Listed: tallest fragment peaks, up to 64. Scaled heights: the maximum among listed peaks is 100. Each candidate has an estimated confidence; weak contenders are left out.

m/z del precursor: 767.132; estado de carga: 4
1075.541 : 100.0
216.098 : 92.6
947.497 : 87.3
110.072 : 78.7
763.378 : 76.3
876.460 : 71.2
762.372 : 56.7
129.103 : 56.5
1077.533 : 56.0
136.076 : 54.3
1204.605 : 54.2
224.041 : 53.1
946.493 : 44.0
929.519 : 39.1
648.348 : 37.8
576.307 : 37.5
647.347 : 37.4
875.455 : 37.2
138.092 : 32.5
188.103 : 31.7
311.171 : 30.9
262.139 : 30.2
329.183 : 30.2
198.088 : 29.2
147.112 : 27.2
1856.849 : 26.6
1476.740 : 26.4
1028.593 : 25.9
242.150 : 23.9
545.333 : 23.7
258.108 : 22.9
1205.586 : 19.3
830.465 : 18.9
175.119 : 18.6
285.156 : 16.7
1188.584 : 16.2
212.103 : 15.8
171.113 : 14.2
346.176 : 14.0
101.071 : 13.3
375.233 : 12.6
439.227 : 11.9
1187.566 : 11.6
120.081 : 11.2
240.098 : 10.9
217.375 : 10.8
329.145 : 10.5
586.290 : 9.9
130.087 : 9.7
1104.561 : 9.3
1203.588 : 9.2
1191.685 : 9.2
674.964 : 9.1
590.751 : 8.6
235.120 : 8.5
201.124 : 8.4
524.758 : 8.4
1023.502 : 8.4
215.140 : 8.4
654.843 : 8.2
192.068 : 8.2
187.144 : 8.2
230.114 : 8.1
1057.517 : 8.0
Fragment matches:
110.072	immonium H
876.460	y16-H2O++
129.103	y1-H2O
136.076	immonium Y
929.519	y9
262.139	y2
147.112	y1
1856.849	b16-H2O
1028.593	y10
545.333	y5
258.108	b2
830.465	y8
346.176	FTP internal
101.071	a1
120.081	immonium F
240.098	b2-H2O
130.087	y1-NH3
1104.561	y20++
1203.588	b21++
1191.685	y11
230.114	a2
Sequence: QEKPHTHYAGFTPEHNYVVAVDLGIDK
Confidence: 90%
Elemental formula: C139H205N37O42 | Monoisotopic mass: 3064.5043 Da | Matched intensity: 32% | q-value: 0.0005 | Protein: 6-phosphogluconolactonase (pgl, O34499) | Residues: 143-169 | Measured neutral mass: 3064.499 Da

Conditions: The biological material was derived from Bacillus subtilis subsp. subtilis str. 168. Sample details: strain: 168. Proteins were proteolysed with trypsin. Instrument | Q Exactive.